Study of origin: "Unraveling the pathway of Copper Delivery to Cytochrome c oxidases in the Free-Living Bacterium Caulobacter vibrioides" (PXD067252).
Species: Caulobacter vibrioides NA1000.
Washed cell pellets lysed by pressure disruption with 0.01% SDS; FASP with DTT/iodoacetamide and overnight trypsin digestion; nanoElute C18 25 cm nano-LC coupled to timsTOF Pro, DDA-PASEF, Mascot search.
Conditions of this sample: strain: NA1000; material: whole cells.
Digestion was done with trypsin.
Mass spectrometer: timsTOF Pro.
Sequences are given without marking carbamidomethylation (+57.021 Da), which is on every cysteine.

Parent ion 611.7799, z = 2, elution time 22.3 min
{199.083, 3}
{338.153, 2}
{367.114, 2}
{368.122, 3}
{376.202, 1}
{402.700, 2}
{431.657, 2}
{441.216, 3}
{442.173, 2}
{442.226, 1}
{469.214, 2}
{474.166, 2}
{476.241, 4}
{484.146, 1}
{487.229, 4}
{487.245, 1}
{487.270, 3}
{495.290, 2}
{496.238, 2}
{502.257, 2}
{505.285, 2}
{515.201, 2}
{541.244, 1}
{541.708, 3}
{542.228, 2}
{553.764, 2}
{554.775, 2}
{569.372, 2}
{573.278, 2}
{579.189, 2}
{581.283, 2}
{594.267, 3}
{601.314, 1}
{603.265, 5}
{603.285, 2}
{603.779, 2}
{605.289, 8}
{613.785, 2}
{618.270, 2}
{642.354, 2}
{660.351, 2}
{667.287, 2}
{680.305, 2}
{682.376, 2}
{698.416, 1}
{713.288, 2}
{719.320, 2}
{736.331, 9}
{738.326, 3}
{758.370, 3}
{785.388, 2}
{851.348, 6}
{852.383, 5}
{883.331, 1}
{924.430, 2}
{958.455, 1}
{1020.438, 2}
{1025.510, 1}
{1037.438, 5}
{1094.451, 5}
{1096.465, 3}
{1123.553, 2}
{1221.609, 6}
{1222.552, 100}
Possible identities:
1. KGWDMETAER, probability 0.99
Calculated monoisotopic mass: 1221.5448 Da; Error: +0.3 ppm; Explained intensity: 57%; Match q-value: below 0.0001; Protein: Methionine synthase (CCNA_02221, A0A0H3CA50); Protein positions: 871-880; Organism: Caulobacter vibrioides; Neutral mass: 1221.545 Da
Assignments: 1222.552 prec; 736.331 y(6); 605.289 y(5); 851.348 y(7); 603.265 prec-NH3++; 1037.438 y(8); 1094.451 y(9); 487.229 b(4); 476.241 y(4); 469.214 b(4)-H2O; 618.270 b(5)